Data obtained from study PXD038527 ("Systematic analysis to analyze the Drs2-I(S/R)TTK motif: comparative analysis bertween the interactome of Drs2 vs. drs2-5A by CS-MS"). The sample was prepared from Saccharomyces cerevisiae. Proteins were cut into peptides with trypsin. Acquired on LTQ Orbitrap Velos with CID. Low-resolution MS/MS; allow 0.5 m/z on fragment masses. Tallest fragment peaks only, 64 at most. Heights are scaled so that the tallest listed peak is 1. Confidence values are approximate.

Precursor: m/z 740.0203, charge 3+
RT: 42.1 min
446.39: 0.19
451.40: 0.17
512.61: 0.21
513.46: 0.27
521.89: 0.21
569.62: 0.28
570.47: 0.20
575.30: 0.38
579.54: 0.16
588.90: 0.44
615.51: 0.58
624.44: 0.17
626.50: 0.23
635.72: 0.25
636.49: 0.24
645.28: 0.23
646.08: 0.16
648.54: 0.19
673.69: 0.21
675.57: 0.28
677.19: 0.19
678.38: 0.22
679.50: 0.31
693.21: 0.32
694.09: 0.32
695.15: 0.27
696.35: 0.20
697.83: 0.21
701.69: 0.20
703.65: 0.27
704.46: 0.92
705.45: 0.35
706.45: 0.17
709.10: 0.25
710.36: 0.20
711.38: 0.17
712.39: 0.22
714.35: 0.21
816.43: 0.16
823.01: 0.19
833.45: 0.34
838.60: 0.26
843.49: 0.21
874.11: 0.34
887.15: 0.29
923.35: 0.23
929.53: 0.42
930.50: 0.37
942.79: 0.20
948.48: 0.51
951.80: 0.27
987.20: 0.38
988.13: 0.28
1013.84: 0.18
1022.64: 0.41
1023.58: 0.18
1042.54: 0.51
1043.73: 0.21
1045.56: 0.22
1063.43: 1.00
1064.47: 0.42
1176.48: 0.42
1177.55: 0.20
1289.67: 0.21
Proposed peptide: NKASAENTLLLDDEEEEAAR
Confidence in the match: 0.99
Calculated monoisotopic mass: 2217.0397 Da | Error: -0.3 ppm | Matched intensity: 48% | Bond coverage: 13 of 19 | Protein: t-SNARE affecting a late Golgi compartment protein 2 (TLG2, Q08144) | Position in protein: 197-216 | Residues the ladder does not order: N1-A5, E6-T8
Identified fragments:
| m/z | ion |
|---|---|
| 446.39 | y4 |
| 575.30 | y5 |
| 704.46 | y6 |
| 833.45 | y7 |
| 948.48 | y8 |
| 1063.43 | y9 |
| 1176.48 | y10 |
| 588.90 | y10 2+ |
| 1289.67 | y11 |
| 645.28 | y11 2+ |
| 874.11 | y15 2+ |
| 816.43 | b8 |
| 929.53 | b9 |
| 1042.54 | b10 |
| 521.89 | b10 2+ |
| 887.15 | b16 2+ |
| 951.80 | b17 2+ |
| 987.20 | b18 2+ |
| 1022.64 | b19 2+ |
| 705.45 | y6 13C |
| 1043.73 | b10 13C |
| 1064.47 | y9 13C |
| 1177.55 | y10 13C |